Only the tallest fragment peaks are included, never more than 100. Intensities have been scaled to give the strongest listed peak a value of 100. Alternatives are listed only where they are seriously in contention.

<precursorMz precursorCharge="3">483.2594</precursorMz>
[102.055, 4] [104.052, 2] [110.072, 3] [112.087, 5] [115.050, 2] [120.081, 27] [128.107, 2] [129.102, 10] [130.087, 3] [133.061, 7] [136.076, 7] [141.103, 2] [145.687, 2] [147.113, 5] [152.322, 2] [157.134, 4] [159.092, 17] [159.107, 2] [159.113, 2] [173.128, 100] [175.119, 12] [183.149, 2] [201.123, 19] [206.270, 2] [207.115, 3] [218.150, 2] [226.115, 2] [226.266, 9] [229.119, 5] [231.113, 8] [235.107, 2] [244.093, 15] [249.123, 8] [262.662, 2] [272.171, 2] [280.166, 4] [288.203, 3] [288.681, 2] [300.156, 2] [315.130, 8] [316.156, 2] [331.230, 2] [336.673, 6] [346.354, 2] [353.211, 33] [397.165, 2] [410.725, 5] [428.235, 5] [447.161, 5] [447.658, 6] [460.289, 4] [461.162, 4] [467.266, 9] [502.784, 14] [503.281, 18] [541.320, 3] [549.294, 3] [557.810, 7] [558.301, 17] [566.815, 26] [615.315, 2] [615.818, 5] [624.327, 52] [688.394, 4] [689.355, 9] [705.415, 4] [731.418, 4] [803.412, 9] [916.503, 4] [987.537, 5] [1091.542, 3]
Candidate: SLDQAIDFINRR
Est. probability: 99%
Could also be: none in contention
Modifications: none; Monoisotopic mass: 1446.7579 Da; Error: -1.1 ppm; Precursor neutral mass: 1446.756 Da; Stretches of unproven order: S1-L2, F8-R11
Annotated peaks: 112.087 imm R-NH3 | 120.081 imm F | 173.128 a2 | 175.119 y1 | 201.123 b2 | 229.119 int(LD) | 244.093 int(DQ) | 300.156 int(AID) | 315.130 int(DQA) | 353.211 y5 2+ | 410.725 y6 2+ | 428.235 y3-NH3 | 467.266 y7 2+ | 502.784 y8 2+ | 503.281 y8 2+ 13C | 541.320 y4-NH3 | 557.810 y9-H2O 2+ | 558.301 y9-NH3 2+ | 566.815 y9 2+ | 615.818 y10-NH3 2+ | 624.327 y10 2+ | 688.394 y5-NH3 | 705.415 y5 | 803.412 y6-NH3 | 916.503 y7-NH3 | 987.537 y8-NH3

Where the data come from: The peptides result from digestion with trypsin. MS instrument: Orbitrap Exploris 480.